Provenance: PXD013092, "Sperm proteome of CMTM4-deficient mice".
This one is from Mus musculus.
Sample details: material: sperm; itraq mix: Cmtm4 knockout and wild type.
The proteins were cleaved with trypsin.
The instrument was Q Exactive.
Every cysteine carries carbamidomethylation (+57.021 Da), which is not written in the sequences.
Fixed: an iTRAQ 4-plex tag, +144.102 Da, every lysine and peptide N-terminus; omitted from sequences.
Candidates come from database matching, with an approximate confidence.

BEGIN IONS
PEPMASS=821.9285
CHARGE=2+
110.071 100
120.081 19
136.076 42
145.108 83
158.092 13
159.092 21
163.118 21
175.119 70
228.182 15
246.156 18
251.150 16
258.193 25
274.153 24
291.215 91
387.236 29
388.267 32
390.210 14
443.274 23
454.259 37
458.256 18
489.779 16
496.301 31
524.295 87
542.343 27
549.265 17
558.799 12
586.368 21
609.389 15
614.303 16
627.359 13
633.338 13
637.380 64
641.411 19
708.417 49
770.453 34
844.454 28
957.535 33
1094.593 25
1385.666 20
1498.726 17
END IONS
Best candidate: IMCHLEEVGLAAR, 0.99
Modifications: only the fixed ones
Formula: C67[13C]3H119N20[15N]O20S2
Theoretical neutral mass: 1641.8453 Da
Intensity explained: 36%
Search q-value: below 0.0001
Taxon: Mus musculus
Matched peaks:
- 110.071: H immonium
- 145.108: cleaved tag
- 158.092: y1-NH3
- 175.119: y1
- 246.156: y2
- 258.193: b1
- 549.265: b3
- 586.368: y6
- 844.454: y8
- 957.535: y9
- 1094.593: y10
- 1385.666: y12